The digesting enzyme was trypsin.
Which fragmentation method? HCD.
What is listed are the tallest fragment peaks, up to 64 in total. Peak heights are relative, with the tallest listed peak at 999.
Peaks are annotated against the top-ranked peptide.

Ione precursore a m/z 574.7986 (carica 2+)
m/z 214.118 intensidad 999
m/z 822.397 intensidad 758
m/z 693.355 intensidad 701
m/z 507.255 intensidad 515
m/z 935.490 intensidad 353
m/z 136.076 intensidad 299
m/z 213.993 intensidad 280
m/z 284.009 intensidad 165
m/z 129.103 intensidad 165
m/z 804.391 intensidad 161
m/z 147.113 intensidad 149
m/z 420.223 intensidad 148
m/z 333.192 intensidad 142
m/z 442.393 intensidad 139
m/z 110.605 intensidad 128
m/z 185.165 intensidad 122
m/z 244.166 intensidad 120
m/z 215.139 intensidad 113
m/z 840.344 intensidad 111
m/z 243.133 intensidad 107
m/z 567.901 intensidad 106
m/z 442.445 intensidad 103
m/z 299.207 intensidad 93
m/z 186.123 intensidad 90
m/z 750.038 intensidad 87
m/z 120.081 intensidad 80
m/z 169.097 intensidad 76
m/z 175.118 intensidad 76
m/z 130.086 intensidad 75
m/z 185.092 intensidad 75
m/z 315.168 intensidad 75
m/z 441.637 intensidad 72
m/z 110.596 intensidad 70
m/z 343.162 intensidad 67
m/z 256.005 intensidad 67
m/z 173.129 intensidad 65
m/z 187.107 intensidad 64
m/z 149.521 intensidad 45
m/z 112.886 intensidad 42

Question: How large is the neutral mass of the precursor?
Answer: It comes to 1147.583 Da, via (m/z − 1.00728) × 2.

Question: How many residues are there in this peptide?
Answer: 11 residues in total.

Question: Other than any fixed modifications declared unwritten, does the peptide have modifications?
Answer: Yes. What should be reported: deamidation on Q5.

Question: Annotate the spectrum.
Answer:
147.113	y1 +K
333.192	y2 +W
420.223	y3 +S
507.255	y4 +S
693.355	y6 +SV
822.397	y7 +Q[Deamidated]
935.490	y8 +I
214.118	b3 +GGV
129.103	y1-H2O
130.086	y1-NH3
804.391	y7-H2O
186.123	a3
169.097	int SV-H2O
187.107	int SV
215.139	int IQ[Deamidated]-CO
243.133	int IQ[Deamidated]

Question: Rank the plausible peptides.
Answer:
1. GGVIQ[Deamidated]SVSSWK (99%)

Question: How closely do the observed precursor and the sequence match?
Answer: The calculated value is m/z 574.8009, and the resulting error is -4.1 ppm.

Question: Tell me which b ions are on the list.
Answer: b3.

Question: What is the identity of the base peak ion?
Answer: The ion b3 gives the peak at m/z 214.118; it corresponds to the first 3 residues (GGV), charge 1+.

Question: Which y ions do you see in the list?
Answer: y1, y2, y3, y4, y6, y7 and y8.